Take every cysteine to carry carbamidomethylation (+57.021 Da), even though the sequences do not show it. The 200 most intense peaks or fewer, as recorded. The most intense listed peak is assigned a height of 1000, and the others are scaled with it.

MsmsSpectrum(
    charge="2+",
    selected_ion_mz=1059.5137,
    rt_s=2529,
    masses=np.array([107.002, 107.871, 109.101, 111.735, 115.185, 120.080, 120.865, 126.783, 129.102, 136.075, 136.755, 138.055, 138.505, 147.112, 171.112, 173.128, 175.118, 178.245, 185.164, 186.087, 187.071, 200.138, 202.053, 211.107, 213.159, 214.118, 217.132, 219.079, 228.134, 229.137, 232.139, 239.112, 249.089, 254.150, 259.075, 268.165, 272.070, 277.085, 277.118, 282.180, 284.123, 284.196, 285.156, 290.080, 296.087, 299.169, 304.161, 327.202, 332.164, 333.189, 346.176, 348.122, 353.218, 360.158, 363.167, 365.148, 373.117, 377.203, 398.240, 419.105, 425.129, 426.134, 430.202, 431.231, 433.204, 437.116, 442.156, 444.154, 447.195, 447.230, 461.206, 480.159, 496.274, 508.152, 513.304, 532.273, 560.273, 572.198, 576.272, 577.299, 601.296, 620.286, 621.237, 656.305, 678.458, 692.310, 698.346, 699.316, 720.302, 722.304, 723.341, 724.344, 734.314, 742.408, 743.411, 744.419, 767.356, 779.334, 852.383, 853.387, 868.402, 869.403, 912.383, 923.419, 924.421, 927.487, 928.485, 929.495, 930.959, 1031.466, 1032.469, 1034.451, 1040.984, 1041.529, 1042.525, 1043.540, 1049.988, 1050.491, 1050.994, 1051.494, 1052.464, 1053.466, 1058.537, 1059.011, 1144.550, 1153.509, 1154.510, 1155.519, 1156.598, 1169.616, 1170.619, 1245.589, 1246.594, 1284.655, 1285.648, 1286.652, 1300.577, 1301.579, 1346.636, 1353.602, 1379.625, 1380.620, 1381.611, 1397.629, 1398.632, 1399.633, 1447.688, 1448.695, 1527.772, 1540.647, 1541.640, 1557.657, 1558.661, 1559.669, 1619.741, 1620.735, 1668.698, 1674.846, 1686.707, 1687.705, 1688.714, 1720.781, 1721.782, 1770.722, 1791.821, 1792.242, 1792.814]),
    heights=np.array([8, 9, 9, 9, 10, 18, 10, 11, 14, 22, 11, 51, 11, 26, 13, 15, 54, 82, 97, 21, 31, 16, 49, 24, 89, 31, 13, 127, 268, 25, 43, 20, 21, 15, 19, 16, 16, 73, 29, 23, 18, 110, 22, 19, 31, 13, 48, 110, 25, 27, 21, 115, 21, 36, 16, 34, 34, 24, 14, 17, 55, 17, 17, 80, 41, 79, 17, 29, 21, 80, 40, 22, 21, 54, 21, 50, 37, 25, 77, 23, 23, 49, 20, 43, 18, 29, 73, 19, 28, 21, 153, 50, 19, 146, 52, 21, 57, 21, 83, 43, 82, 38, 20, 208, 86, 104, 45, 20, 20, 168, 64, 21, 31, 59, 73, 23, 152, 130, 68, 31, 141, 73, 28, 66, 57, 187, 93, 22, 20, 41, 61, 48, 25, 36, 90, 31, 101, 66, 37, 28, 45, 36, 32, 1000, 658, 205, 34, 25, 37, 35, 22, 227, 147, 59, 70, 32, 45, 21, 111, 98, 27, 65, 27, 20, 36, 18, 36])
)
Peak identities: y1+ +K at 147.112; y3+ +TE at 377.203; y5+ +NE at 620.286; y6+ +F at 767.356; y7+ +T at 868.402; y8+ +Y at 1031.466; y9+ +I at 1144.550; y10+ +T at 1245.589; y11+ +T at 1346.636; y12+ +T at 1447.688; y14+ +GD at 1619.741; y15+ +T at 1720.781; y16+ +A at 1791.821; b2+ +LN at 228.134; b3+ +V at 327.202; b4+ +A at 398.240; y1-H2O+ at 129.102; y15-NH3++ at 852.383; b2-NH3+ at 211.107; a2+ at 200.138; imm F at 120.080; imm Y at 136.075; b2+ isotope at 229.137; y7+ isotope at 869.403; y8+ isotope at 1032.469; y10+ isotope at 1246.594; y12+ isotope at 1448.695; y14+ isotope at 1620.735; y15+ isotope at 1721.782; y16+ isotope at 1792.814
Candidate: LNVATGDTTTIYTFNETEK
Chance of being right: 0.99
Theoretical neutral mass: 2117.0164 Da
Mass error: -1.7 ppm
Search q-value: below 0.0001
Measured neutral mass: 2117.013 Da
Looks chimeric with: VLAM[Oxidation]ECPFTEAEFENTGR (2+), giving y1+ at 175.118; b2+ at 213.159; y2+ at 232.139; b3+ at 284.196; y3+ at 333.189; b4+ at 431.231; y4+ at 447.230; b5+ at 560.273; y5+ at 576.272; b6+ at 720.302; y6+ at 723.341; y8+ at 923.419; y9+ at 1052.464; y10+ at 1153.509; y11+ at 1300.577; y12+ at 1397.629; y13+ at 1557.657; y14+ at 1686.707

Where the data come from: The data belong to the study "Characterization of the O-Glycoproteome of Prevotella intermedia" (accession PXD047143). The specimen is from Prevotella intermedia ATCC 25611 = DSM 20706. Sample conditions: strain: ATCC 25611. Digestion enzyme: trypsin. Instrument of acquisition: Orbitrap Fusion Lumos.